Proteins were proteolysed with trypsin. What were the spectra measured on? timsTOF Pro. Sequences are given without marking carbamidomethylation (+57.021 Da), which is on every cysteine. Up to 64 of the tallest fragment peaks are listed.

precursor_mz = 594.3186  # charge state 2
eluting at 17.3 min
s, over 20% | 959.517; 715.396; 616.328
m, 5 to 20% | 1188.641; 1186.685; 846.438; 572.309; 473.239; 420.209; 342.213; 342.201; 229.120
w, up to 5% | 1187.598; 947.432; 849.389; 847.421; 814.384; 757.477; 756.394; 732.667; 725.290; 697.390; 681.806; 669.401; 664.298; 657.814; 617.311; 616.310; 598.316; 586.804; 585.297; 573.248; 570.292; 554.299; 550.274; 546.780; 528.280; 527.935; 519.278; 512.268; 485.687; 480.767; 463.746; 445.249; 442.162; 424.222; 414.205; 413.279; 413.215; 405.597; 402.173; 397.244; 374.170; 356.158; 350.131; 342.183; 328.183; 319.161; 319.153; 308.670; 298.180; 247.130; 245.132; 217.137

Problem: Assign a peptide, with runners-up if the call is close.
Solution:
* VELMVPVTN[Deamidated]GK [95%]

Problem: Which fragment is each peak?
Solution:
217.137 → internal LM-CO
229.120 → b2
245.132 → internal LM
308.670 → y6++
319.161 → y3
342.201 → b3
397.244 → internal VPVT
420.209 → y4
445.249 → a4
473.239 → b4
519.278 → y5
554.299 → b5-H2O
572.309 → b5
598.316 → y6-H2O
616.328 → y6
697.390 → y7-H2O
715.396 → y7
846.438 → y8
959.517 → y9